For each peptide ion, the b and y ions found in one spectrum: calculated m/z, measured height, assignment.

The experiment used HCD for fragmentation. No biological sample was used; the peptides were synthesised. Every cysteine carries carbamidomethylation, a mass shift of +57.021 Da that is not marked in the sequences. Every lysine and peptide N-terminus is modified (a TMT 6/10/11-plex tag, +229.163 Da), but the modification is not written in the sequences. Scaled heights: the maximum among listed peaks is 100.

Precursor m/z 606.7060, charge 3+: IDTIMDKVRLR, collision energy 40
175.119 100 y1
288.203 16 y2
343.254 22 b1
444.304 2 y3
450.819 42 y5 2+
458.281 49 b2
559.329 24 b3
573.853 2 y7 2+
630.395 4 y8 2+
638.373 11 b7 2+
672.413 25 b4
680.918 15 y9 2+
687.907 5 b8 2+
738.432 5 y10 2+
765.958 4 b9 2+
803.453 7 b5
822.500 20 b10 2+
900.630 2 y5
918.480 18 b6

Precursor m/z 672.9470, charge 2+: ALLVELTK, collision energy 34
301.207 71 b1
376.276 54 y1
414.291 92 b2
477.323 54 y2
527.375 100 b3
590.407 55 y3
626.444 61 b4
719.450 68 y4
755.486 50 b5
818.518 60 y5
868.570 26 b6
931.603 38 y6
969.618 8 b7
1044.687 23 y7

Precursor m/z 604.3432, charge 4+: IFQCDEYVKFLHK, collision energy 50
257.171 13 y2 2+
343.254 100 b1
376.276 58 y1
490.323 67 b2
513.335 40 y2
565.876 3 y5 2+
615.410 2 y6 2+
618.381 33 b3
626.419 8 y3
773.487 6 y4
778.412 4 b4
893.439 24 b5
1022.481 8 b6
1185.545 2 b7
1284.613 1 b8

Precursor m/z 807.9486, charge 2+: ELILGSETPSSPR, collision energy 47
175.119 21 y1
272.172 21 y2
359.213 100 b1
387.193 2 y7 2+
446.236 2 y4
472.297 64 b2
543.289 11 y5
585.381 34 b3
644.336 8 y6
698.465 10 b4
755.486 9 b5
842.518 5 b6
860.411 2 y8
917.432 5 y9
971.561 4 b7
1030.516 3 y10
1143.600 2 y11
1256.694 2 b10

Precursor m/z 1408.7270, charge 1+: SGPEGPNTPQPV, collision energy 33
215.139 13 y2
317.202 15 b1
374.224 17 b2
440.250 12 y4
471.276 7 b3
600.319 69 b4
657.341 46 b5
752.394 6 y7
754.393 6 b6
809.415 10 y8
868.436 73 b7
969.484 100 b8
1035.510 8 y10
1066.537 4 b9
1092.532 7 y11
1194.595 72 b10

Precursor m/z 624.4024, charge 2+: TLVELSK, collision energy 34
331.218 95 b1
376.276 47 y1
444.302 95 b2
463.308 71 y2
543.370 67 b3
576.392 63 y3
672.413 100 b4
705.434 71 y4
785.497 41 b5
804.503 52 y5
872.529 18 b6
917.587 41 y6

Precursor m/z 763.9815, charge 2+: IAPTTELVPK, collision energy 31
343.254 29 b1
376.276 3 y1
414.291 50 b2
473.328 100 y2
557.339 1 y8 2+
572.397 9 y3
592.858 4 y9 2+
612.392 3 b4
685.481 6 y4
713.440 3 b5
814.524 4 y5
842.482 10 b6
915.571 3 y6
955.566 15 b7
1016.619 1 y7
1054.635 38 b8
1113.672 26 y8
1184.709 12 y9

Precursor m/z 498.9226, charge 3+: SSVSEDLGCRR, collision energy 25
175.119 5 y1
274.640 1 y4 2+
317.202 1 b1
331.182 100 y5 2+
388.695 16 y6 2+
404.234 3 b2
503.303 7 b3
548.272 2 y4
589.783 2 y10 2+
590.335 5 b4
660.824 6 b10 2+
719.377 9 b5
834.404 60 b6
947.488 1 b7

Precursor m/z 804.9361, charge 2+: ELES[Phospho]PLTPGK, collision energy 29
359.213 28 b1
376.276 12 y1
433.297 4 y2
472.297 19 b2
530.350 100 y3
601.339 22 b3
631.398 16 y4
744.482 4 y5
841.534 47 y6
978.475 3 b6

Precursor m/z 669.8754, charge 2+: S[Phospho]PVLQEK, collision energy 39
376.276 100 y1
397.169 97 b1
471.795 5 y6 2+
505.318 62 y2
593.290 12 b3
633.377 61 y3
706.374 4 b4
746.461 62 y4
845.529 16 y5
942.582 91 y6

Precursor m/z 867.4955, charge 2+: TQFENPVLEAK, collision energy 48
331.218 95 b1
376.276 44 y1
447.313 42 y2
459.276 100 b2
576.355 18 y3
606.345 37 b3
689.440 13 y4
735.387 37 b4
788.508 2 y5
849.430 41 b5
885.561 6 y6
946.483 6 b6
1045.552 2 b7

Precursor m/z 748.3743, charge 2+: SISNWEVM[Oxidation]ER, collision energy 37
175.119 89 y1
304.162 21 y2
317.202 61 b1
430.286 31 b2
517.318 25 b3
550.265 6 y4
631.361 81 b4
817.441 58 b5
946.483 100 b6
1045.552 26 b7
1321.630 3 b9

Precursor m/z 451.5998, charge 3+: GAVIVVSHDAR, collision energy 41
175.119 29 y1
246.156 56 y2
249.625 11 y4 2+
287.192 6 b1
293.141 6 y5 2+
358.229 51 b2
361.183 11 y3
457.297 100 b3
498.242 6 y4
570.381 59 b4
585.274 22 y5
669.450 13 b5
684.342 14 y6
768.518 1 b6
783.411 7 y7

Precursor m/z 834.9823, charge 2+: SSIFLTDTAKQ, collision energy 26
317.202 12 b1
404.234 18 b2
504.334 18 y2
517.318 41 b3
575.371 12 y3
664.387 35 b4
676.419 59 y4
761.948 100 b10 2+
777.471 41 b5
791.446 24 y5
878.518 12 b6
892.494 47 y6
993.545 65 b7
1005.578 29 y7
1094.593 12 b8
1152.646 53 y8
1165.630 12 b9
1265.730 12 y9
1352.762 18 y10